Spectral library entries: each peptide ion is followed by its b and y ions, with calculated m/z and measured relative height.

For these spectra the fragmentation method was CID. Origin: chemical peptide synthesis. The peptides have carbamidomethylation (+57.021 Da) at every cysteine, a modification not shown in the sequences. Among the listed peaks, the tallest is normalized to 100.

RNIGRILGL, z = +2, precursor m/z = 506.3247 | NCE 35
mass=189.123, height=17.8 "y(2)"
mass=271.151, height=6.6 "b(2)"
mass=286.200, height=0.1 "y(5)++"
mass=299.183, height=41.1 "b(5)++"
mass=302.207, height=5.8 "y(3)"
mass=355.725, height=13.7 "b(6)++"
mass=371.253, height=0.3 "y(7)++"
mass=384.235, height=10.2 "b(3)"
mass=412.267, height=17.4 "b(7)++"
mass=415.292, height=2.3 "y(4)"
mass=428.274, height=2.1 "y(8)++"
mass=440.777, height=28.4 "b(8)++"
mass=441.257, height=100.0 "b(4)"
mass=571.393, height=2.0 "y(5)"
mass=597.358, height=4.3 "b(5)"
mass=628.414, height=17.7 "y(6)"
mass=710.442, height=0.5 "b(6)"
mass=741.498, height=27.1 "y(7)"
mass=823.526, height=0.1 "b(7)"
mass=855.541, height=45.4 "y(8)"
mass=880.548, height=1.5 "b(8)"

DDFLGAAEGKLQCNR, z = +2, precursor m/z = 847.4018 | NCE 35
mass=231.061, height=0.1 "b(2)"
mass=289.162, height=1.9 "y(2)"
mass=378.130, height=11.7 "b(3)"
mass=438.229, height=1.8 "y(7)++"
mass=449.193, height=13.8 "y(3)"
mass=491.214, height=2.3 "b(4)"
mass=538.269, height=4.3 "y(9)++"
mass=548.235, height=4.8 "b(5)"
mass=559.280, height=3.4 "b(11)++"
mass=573.788, height=8.4 "y(10)++"
mass=577.251, height=26.3 "y(4)"
mass=602.299, height=31.4 "y(11)++"
mass=619.272, height=9.5 "b(6)"
mass=658.841, height=24.4 "y(12)++"
mass=690.309, height=48.7 "b(7)"
mass=690.335, height=48.7 "y(5)"
mass=703.324, height=1.4 "b(13)++"
mass=732.375, height=100.0 "y(13)++"
mass=760.346, height=0.2 "b(14)++"
mass=789.888, height=49.2 "y(14)++"
mass=818.430, height=13.6 "y(6)"
mass=819.352, height=14.0 "b(8)"
mass=875.452, height=66.5 "y(7)"
mass=876.373, height=24.6 "b(9)"
mass=1004.468, height=46.0 "b(10)"
mass=1004.494, height=46.0 "y(8)"
mass=1075.531, height=51.5 "y(9)"
mass=1117.552, height=12.6 "b(11)"
mass=1146.568, height=14.1 "y(10)"
mass=1203.590, height=51.4 "y(11)"
mass=1245.611, height=7.5 "b(12)"
mass=1316.674, height=3.9 "y(12)"
mass=1405.642, height=1.4 "b(13)"
mass=1519.685, height=2.6 "b(14)"

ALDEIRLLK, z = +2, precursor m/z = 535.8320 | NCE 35
mass=185.128, height=20.7 "b(2)"
mass=260.197, height=11.7 "y(2)"
mass=265.195, height=0.5 "y(4)++"
mass=300.155, height=17.7 "b(3)"
mass=321.737, height=3.5 "y(5)++"
mass=349.695, height=7.0 "b(6)++"
mass=373.281, height=10.6 "y(3)"
mass=386.258, height=39.0 "y(6)++"
mass=406.237, height=6.9 "b(7)++"
mass=429.198, height=17.6 "b(4)"
mass=443.771, height=87.4 "y(7)++"
mass=500.314, height=49.6 "y(8)++"
mass=529.382, height=31.8 "y(4)"
mass=542.282, height=1.5 "b(5)"
mass=642.466, height=47.8 "y(5)"
mass=698.383, height=22.9 "b(6)"
mass=771.509, height=29.2 "y(6)"
mass=811.467, height=45.7 "b(7)"
mass=886.536, height=100.0 "y(7)"
mass=924.551, height=97.5 "b(8)"
mass=999.620, height=0.5 "y(8)"

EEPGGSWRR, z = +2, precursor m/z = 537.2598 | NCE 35
mass=175.119, height=2.4 "y(1)"
mass=259.092, height=0.7 "b(2)"
mass=302.669, height=0.2 "y(4)++"
mass=331.180, height=0.9 "y(5)++"
mass=331.220, height=0.9 "y(2)"
mass=356.145, height=0.2 "b(3)"
mass=408.217, height=100.0 "y(7)++"
mass=413.167, height=9.4 "b(4)"
mass=450.204, height=0.1 "b(8)++"
mass=470.188, height=0.2 "b(5)"
mass=472.738, height=28.4 "y(8)++"
mass=517.299, height=0.4 "y(3)"
mass=557.220, height=0.2 "b(6)"
mass=604.331, height=2.9 "y(4)"
mass=661.353, height=1.8 "y(5)"
mass=718.374, height=1.9 "y(6)"
mass=743.299, height=1.4 "b(7)"
mass=815.427, height=2.1 "y(7)"
mass=899.401, height=3.4 "b(8)"
mass=944.470, height=0.7 "y(8)"

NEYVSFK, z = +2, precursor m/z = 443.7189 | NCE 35
mass=147.113, height=0.9 "y(1)"
mass=240.644, height=0.1 "y(4)++"
mass=244.093, height=31.0 "b(2)"
mass=294.181, height=2.8 "y(2)"
mass=322.176, height=0.1 "y(5)++"
mass=381.213, height=17.5 "y(3)"
mass=386.697, height=1.4 "y(6)++"
mass=407.156, height=10.9 "b(3)"
mass=480.282, height=18.4 "y(4)"
mass=506.225, height=5.3 "b(4)"
mass=593.257, height=1.1 "b(5)"
mass=643.345, height=100.0 "y(5)"
mass=740.325, height=0.5 "b(6)"
mass=772.388, height=3.4 "y(6)"

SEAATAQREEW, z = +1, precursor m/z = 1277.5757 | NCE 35
mass=359.156, height=0.1 "b(4)"
mass=460.204, height=0.6 "b(5)"
mass=463.182, height=0.2 "y(3)"
mass=531.241, height=0.9 "b(6)"
mass=619.283, height=3.1 "y(4)"
mass=659.299, height=0.8 "b(7)"
mass=747.342, height=1.8 "y(5)"
mass=815.401, height=13.9 "b(8)"
mass=818.379, height=5.0 "y(6)"
mass=919.427, height=3.9 "y(7)"
mass=944.443, height=15.1 "b(9)"
mass=990.464, height=4.6 "y(8)"
mass=1061.501, height=100.0 "y(9)"
mass=1073.486, height=60.8 "b(10)"
mass=1190.544, height=1.4 "y(10)"

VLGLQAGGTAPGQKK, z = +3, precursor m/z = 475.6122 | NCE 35
mass=138.108, height=0.1 "y(2)++"
mass=147.113, height=0.8 "y(1)"
mass=202.137, height=0.1 "y(3)++"
mass=213.160, height=100.0 "b(2)"
mass=230.648, height=0.2 "y(4)++"
mass=270.181, height=9.6 "b(3)"
mass=275.208, height=0.9 "y(2)"
mass=279.174, height=3.9 "y(5)++"
mass=314.692, height=0.9 "y(6)++"
mass=365.216, height=0.7 "y(7)++"
mass=383.265, height=9.0 "b(4)"
mass=393.727, height=2.3 "y(8)++"
mass=403.266, height=0.4 "y(3)"
mass=422.238, height=9.1 "y(9)++"
mass=460.288, height=2.2 "y(4)"
mass=511.324, height=4.0 "b(5)"
mass=557.341, height=10.6 "y(5)"
mass=578.328, height=13.6 "y(12)++"
mass=582.361, height=2.0 "b(6)"
mass=606.838, height=10.0 "y(13)++"
mass=628.378, height=7.3 "y(6)"
mass=639.382, height=2.7 "b(7)"
mass=663.380, height=77.5 "y(14)++"
mass=696.404, height=0.3 "b(8)"
mass=729.425, height=0.5 "y(7)"
mass=786.447, height=1.3 "y(8)"
mass=797.452, height=0.8 "b(9)"
mass=843.468, height=1.5 "y(9)"
mass=868.489, height=1.1 "b(10)"
mass=914.505, height=1.2 "y(10)"
mass=1042.564, height=0.1 "y(11)"
mass=1150.621, height=0.1 "b(13)"

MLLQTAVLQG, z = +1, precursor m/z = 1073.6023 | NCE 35
mass=358.216, height=1.5 "b(3)"
mass=416.250, height=1.1 "y(4)"
mass=486.274, height=5.1 "b(4)"
mass=487.287, height=1.7 "y(5)"
mass=587.322, height=4.2 "b(5)"
mass=588.335, height=1.9 "y(6)"
mass=658.359, height=23.3 "b(6)"
mass=716.394, height=3.5 "y(7)"
mass=757.428, height=75.2 "b(7)"
mass=829.478, height=4.8 "y(8)"
mass=870.512, height=91.7 "b(8)"
mass=942.562, height=0.8 "y(9)"
mass=998.570, height=100.0 "b(9)"